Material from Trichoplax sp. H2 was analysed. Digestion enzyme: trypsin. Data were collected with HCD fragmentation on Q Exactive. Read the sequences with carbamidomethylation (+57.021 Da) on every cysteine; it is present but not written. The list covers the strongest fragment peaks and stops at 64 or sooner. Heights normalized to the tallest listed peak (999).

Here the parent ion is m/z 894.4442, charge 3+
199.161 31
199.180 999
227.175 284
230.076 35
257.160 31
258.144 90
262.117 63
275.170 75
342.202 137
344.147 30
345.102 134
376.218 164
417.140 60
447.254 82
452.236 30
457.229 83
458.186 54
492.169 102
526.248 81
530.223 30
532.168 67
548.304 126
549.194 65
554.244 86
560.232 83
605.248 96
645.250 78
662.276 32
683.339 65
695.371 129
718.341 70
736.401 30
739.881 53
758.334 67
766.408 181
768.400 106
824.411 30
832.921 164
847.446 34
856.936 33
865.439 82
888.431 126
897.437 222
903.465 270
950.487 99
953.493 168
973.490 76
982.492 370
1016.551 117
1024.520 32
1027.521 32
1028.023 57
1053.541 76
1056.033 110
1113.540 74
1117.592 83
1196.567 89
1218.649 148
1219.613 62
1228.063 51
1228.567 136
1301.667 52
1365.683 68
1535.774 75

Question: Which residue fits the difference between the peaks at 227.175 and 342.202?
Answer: The gap is 115.027, which matches aspartate (D), residue mass 115.027.

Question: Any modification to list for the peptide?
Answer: Yes. Present: oxidation on M13.

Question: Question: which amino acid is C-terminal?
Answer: Residue: lysine (K).

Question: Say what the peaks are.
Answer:
y2	275.170
y3	376.218
y4	447.254
y5	548.304
y6	695.371
y7	766.408
y8	903.465
y8(2+)	452.236
y9	1016.551
y10	1117.592
y11	1218.649
y12	1365.683
y12(2+)	683.339
y13(2+)	739.881
y14	1535.774
y14(2+)	768.400
y15(2+)	832.921
y16(2+)	897.437
y18(2+)	982.492
y19(2+)	1056.033
y22(2+)	1228.063
b2	227.175
b3	342.202
b4	457.229
b6	718.341
b8	888.431
y2-H2O	257.160
y2-NH3	258.144
y14-CH4SO(2+)	736.401
y15-NH3(2+)	824.411
y16-CH4SO(2+)	865.439
y18-CH4SO(2+)	950.487
y18-H2O(2+)	973.490
b5-NH3	554.244
b7-NH3	758.334
a2	199.180
internal DN	230.076
internal NF	262.117
internal IDD	344.147
internal DDN	345.102
internal IDDN	458.186
internal DDNF	492.169
y22(2+) iso1	1228.567

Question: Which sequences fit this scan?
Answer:
1. IIDDNFGIEEGLM(+15.99)TTIHAFTATQK, 0.99

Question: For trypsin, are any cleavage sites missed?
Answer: Zero missed sites.

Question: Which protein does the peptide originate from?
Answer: Glyceraldehyde-3-phosphate dehydrogenase (TRIADDRAFT_64020, B3RZS0, Trichoplax adhaerens), residues 162 to 185.

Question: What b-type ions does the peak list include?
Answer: b2, b3, b4, b6 and b8.